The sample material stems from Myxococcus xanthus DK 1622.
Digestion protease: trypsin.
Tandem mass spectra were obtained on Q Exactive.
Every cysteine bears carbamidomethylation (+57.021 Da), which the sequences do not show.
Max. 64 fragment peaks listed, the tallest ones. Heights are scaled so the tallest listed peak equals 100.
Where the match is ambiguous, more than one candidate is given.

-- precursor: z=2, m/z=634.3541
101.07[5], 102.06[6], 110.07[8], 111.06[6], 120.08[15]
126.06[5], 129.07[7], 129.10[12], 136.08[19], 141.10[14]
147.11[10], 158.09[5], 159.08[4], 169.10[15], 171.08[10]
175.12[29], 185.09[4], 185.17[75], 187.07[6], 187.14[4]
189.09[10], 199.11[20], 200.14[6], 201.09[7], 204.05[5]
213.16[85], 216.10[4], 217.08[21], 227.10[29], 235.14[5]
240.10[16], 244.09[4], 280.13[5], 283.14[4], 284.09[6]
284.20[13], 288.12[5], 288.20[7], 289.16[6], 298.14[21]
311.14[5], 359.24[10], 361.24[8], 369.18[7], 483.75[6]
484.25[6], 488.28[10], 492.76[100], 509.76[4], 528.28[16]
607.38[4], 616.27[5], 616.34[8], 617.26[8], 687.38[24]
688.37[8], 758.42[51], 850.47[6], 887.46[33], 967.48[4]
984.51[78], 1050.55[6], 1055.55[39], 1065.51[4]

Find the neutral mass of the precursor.
1266.694 Da, where the mass equals 2 times (m/z − 1.00728).

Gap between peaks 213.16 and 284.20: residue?
The match is alanine (A): gap 71.04, residue mass 71.04.

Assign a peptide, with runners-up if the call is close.
LVAPEAAQEALR
Match confidence: 99%

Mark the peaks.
[(101.07, "imm. Q"), (102.06, "imm. E"), (141.10, "internal AP-28"), (158.09, "y1-17"), (169.10, "internal AP"), (175.12, "y1"), (185.17, "a2"), (199.11, "internal PE-28"), (201.09, "internal EA"), (213.16, "b2"), (227.10, "internal PE"), (280.13, "internal APE-18"), (284.20, "b3"), (288.20, "y2"), (298.14, "internal APE"), (359.24, "y3"), (369.18, "internal APEA"), (483.75, "y9-18^2"), (484.25, "y9-18^2 13C"), (488.28, "y4"), (492.76, "y9^2"), (528.28, "y10^2"), (616.34, "y5"), (687.38, "y6"), (758.42, "y7"), (887.46, "y8"), (967.48, "y9-17"), (984.51, "y9"), (1055.55, "y10")]